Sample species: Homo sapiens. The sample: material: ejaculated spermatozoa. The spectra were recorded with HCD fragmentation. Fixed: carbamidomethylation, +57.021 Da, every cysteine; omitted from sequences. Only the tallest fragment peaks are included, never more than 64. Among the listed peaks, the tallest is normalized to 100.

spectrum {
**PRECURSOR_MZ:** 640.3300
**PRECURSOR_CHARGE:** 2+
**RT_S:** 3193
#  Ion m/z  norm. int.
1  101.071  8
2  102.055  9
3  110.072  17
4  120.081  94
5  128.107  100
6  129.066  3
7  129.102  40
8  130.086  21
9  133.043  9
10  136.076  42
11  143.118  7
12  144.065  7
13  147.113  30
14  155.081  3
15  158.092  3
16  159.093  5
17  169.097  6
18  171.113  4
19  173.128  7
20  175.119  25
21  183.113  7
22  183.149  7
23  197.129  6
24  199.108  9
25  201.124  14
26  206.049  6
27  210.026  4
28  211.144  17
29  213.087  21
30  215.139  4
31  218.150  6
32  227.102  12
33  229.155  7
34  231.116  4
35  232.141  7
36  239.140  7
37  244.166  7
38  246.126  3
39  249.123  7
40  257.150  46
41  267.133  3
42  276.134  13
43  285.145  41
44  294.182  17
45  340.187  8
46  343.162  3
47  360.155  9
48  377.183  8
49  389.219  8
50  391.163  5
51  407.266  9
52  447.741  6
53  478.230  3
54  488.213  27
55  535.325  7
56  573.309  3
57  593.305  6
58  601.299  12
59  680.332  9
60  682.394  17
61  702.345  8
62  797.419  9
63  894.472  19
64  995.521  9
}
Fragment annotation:
147.113  y1
294.182  y2
407.266  y3
535.325  y4
682.394  y5
797.419  y6
894.472  y7
447.741  y7++
995.521  y8
285.145  b2
129.102  y1-H2O
130.086  y1-NH3
267.133  b2-H2O
128.107  a1
257.150  a2
171.113  int(TP-CO)
199.108  int(TP)
213.087  int(PD)
276.134  int(FQ)
360.155  int(PDF)
389.219  int(FQL)
391.163  int(DFQ)
488.213  int(PDFQ)
601.299  int(PDFQL)
101.071  imm Q
102.055  imm E
120.081  imm F
Proposed peptide: [+42.0106]-LETPDFQLFK
Certainty: 0.99
Modified residues: acetylation on the N-terminus
Monoisotopic mass: 1278.6496 Da
Mass error: -3.2 ppm
Bond coverage: 8 of 9
Source protein: Alpha-1B-glycoprotein (A1BG, P04217)
Location: 53-62
Observed mass: 1278.645 Da
Stretches of unproven order: L1-E2